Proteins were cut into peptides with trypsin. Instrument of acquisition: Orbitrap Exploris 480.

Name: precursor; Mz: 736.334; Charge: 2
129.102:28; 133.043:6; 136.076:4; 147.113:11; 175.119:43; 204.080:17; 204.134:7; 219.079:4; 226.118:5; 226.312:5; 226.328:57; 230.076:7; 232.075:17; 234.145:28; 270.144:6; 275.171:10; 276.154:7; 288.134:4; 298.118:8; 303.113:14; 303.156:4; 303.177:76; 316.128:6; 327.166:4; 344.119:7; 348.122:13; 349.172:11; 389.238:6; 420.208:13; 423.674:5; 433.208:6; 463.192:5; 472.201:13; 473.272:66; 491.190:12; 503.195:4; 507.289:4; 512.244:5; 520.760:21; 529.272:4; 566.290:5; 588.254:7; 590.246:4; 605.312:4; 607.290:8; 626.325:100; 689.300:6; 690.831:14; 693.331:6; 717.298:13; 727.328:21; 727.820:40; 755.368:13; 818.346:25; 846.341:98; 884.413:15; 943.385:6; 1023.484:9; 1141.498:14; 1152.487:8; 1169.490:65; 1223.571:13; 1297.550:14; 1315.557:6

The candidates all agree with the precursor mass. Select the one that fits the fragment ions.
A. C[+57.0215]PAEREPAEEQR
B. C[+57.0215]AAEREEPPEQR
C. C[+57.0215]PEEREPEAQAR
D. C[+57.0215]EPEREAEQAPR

The answer is B. Matched fragment ions of the b and y series: 4 for A, 17 for B, 2 for C and 2 for D.

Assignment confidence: very high
Explained peaks: [(133.043, "a1"), (175.119, "y1"), (204.080, "a2"), (232.075, "b2"), (303.113, "b3"), (303.177, "y2"), (423.674, "b7²⁺"), (463.192, "b8-H2O²⁺"), (472.201, "b8²⁺"), (512.244, "y4-NH3"), (520.760, "y8²⁺"), (529.272, "y4"), (588.254, "b5"), (626.325, "y5"), (689.300, "a6"), (717.298, "b6"), (727.328, "prec-H2O²⁺"), (727.820, "prec-NH3²⁺"), (755.368, "y6"), (818.346, "a7"), (846.341, "b7"), (884.413, "y7"), (943.385, "b8"), (1023.484, "y8-NH3"), (1141.498, "a10"), (1169.490, "b10"), (1223.571, "y10-NH3"), (1297.550, "b11")]